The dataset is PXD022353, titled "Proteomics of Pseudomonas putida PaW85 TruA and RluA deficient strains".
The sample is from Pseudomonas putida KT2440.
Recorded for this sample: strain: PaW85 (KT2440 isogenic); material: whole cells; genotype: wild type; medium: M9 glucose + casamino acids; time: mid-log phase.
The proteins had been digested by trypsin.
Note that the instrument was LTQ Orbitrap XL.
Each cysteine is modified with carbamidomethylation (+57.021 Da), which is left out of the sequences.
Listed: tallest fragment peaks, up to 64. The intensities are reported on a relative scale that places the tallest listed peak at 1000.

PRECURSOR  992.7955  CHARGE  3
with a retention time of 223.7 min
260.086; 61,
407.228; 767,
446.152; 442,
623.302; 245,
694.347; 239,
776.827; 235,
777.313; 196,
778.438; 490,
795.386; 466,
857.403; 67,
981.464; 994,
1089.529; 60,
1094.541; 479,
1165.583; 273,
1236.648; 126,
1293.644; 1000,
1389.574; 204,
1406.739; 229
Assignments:
m/z 407.228: y3 +PYK
m/z 623.302: y5 +SE
m/z 694.347: y6 +A
m/z 795.386: y7 +T
m/z 981.464: y8 +W
m/z 1094.541: y9 +L
m/z 1165.583: y10 +A
m/z 1293.644: y12 +GA
m/z 1406.739: y13 +L
m/z 446.152: b5
m/z 1389.574: b16-H2O
m/z 260.086: internal-SGD
Ranking:
* DASGDPSSSTATGTATYLGAALWTASEPYK: 0.90
Mods: none; Calculated mass: 2975.3672 Da; Bonds covered: 10 of 29; Protein: Membrane protein insertase YidC (yidC, P0A140); Position in protein: 220-249; Taxon: Pseudomonas putida; Neutral mass: 2975.365 Da